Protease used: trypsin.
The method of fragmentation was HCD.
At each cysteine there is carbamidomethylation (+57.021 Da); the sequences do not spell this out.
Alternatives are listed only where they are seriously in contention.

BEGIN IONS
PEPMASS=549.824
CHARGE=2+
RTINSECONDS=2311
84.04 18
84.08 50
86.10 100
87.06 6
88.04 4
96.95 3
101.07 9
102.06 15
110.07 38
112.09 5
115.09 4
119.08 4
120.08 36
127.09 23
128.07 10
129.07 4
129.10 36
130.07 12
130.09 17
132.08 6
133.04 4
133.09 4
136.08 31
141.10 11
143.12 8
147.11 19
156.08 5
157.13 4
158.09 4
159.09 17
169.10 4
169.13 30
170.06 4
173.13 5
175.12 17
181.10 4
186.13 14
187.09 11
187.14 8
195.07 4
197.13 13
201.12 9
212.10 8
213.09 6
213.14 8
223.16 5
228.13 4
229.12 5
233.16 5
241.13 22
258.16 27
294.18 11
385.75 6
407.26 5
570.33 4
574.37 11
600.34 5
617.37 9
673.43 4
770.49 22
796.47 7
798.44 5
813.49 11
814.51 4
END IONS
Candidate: none found
Observed mass: 1097.633 Da